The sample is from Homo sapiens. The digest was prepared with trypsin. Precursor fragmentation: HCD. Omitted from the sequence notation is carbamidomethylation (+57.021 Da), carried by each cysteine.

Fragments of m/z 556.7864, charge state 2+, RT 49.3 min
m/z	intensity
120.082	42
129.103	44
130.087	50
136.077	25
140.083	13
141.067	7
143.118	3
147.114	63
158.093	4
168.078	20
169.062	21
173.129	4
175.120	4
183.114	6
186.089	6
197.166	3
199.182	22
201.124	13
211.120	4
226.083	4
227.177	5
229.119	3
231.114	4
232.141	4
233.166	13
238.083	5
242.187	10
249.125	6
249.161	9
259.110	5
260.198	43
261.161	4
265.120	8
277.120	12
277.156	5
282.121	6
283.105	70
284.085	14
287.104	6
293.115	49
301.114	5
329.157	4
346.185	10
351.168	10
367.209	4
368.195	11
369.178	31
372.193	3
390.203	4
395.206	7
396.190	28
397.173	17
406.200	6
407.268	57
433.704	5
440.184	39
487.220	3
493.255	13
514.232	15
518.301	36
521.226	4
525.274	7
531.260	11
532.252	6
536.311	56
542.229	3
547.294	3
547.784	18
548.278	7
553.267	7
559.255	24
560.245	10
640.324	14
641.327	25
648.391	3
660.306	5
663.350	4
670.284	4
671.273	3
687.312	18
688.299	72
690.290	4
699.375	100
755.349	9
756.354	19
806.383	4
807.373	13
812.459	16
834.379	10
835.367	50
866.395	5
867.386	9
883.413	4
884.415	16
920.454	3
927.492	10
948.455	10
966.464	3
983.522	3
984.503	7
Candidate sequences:
1. QGN(deam)LYEFLK, probability 0.99
Mods: deamidation on N3
Molecular formula: C52H77N11O16
Precursor error: +2.9 ppm
Explained intensity: 72%
Protein: 5'-nucleotidase domain-containing protein 3 (NT5DC3, Q86UY8)
Residues: 367-375
Organism: Homo sapiens
Neutral mass: 1111.558 Da
Residues the ladder does not order: none
Peak assignments: 147.11 = y1, 260.20 = y2, 407.27 = y3, 536.31 = y4, 699.38 = y5, 812.46 = y6, 927.49 = y7, 984.50 = y8, 186.09 = b2, 301.11 = b3, 966.46 = b8, 129.10 = y1-H2O, 130.09 = y1-NH3, 242.19 = y2-H2O, 518.30 = y4-H2O, 168.08 = b2-H2O, 169.06 = b2-NH3, 283.11 = b3-H2O, 396.19 = b4-H2O, 397.17 = b4-NH3, 559.26 = b5-H2O, 688.30 = b6-H2O, 835.37 = b7-H2O, 948.46 = b8-H2O, 158.09 = a2, 547.78 = parent-H2O^2, 548.28 = parent-NH3^2, 201.12 = internal-N(deam)L-CO, 229.12 = internal-N(deam)L, 233.17 = internal-FL-CO, 249.13 = internal-EF-CO, 249.16 = internal-LY-CO, 259.11 = internal-EF-H2O, 261.16 = internal-FL, 265.12 = internal-YE-CO, 277.12 = internal-EF, 277.16 = internal-LY, 293.12 = internal-YE, 372.19 = internal-EFL-H2O, 390.20 = internal-EFL, 406.20 = internal-LYE, 440.18 = internal-YEF, 521.23 = internal-N(deam)LYE, 553.27 = internal-LYEF, 120.08 = imm(F), 136.08 = imm(Y)